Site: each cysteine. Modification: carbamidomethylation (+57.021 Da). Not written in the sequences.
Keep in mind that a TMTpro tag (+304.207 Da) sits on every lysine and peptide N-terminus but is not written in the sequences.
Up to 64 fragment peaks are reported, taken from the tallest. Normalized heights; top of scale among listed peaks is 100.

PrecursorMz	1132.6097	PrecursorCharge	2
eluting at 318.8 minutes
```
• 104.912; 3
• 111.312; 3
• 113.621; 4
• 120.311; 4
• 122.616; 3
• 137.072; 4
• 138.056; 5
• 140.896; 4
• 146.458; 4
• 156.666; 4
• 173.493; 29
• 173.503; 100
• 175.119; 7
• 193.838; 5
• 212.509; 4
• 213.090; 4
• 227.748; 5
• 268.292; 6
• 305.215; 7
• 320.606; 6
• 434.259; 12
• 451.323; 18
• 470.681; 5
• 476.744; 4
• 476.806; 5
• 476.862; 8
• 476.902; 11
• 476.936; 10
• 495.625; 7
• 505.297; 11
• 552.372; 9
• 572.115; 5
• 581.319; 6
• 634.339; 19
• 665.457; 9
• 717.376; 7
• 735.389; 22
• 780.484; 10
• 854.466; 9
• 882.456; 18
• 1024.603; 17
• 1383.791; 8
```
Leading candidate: EAETFPFNPFDLTK (firm)
Modifications: only the fixed ones
Formula: C94[13C]14H160N18[15N]4O30
Mass error: +1.2 ppm
Intensity explained: 38%
Bonds covered: 10 of 13
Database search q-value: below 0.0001
Protein's organism: Mus musculus
Observed mass: 2263.205 Da
Stretches of unproven order: P6-N8, P9-F10
Interpreted peaks: 305.215 [tag ion], 434.259 [b1], 451.323 [y1], 505.297 [b2], 552.372 [y2], 634.339 [b3], 665.457 [y3], 717.376 [b4-H2O], 735.389 [b4], 780.484 [y4], 854.466 [a5], 882.456 [b5], 1024.603 [y6]

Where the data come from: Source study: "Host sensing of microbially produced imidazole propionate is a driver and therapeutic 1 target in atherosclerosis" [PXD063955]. The sample is from Mus musculus. Protease for the digest: trypsin. Tandem mass spectra were obtained on Orbitrap Fusion by means of HCD fragmentation.